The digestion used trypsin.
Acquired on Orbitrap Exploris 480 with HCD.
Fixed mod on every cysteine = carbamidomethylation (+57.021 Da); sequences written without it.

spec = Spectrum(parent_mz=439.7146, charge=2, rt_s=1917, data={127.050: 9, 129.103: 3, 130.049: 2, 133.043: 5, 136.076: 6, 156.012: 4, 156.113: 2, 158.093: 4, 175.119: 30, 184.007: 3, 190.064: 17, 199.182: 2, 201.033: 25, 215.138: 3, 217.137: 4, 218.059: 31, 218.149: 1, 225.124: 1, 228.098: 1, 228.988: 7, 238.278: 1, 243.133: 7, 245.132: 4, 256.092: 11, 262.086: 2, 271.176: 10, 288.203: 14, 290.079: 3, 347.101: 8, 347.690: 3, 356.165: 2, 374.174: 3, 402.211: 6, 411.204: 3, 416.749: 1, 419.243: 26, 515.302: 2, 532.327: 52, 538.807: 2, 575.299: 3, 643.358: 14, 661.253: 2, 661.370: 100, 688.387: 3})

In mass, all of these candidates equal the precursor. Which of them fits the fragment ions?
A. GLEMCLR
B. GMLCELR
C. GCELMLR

Candidate C. Matched b and y ion counts: 3 for A, 3 for B and 8 for C.

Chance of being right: 0.99
Annotated peaks:
| m/z | ion |
|---|---|
| 661.370 | y5 |
| 532.327 | y4 |
| 218.059 | b2 |
| 175.119 | y1 |
| 419.243 | y3 |
| 190.064 | a2 |
| 288.203 | y2 |
| 643.358 | y5-H2O |
| 271.176 | y2-NH3 |
| 347.101 | b3 |
| 243.133 | int(EL) |
| 133.043 | imm C(cam) |
| 245.132 | int(LM) |
| 158.093 | y1-NH3 |
| 217.137 | int(LM-CO) |
| 215.138 | int(EL-CO) |
| 290.079 | int(CE) |
| 411.204 | y6^2+ |
| 374.174 | int(ELM) |
| 515.302 | y4-NH3 |
| 262.086 | int(CE-CO) |
| 356.165 | int(ELM-H2O) |
| 225.124 | int(EL-H2O) |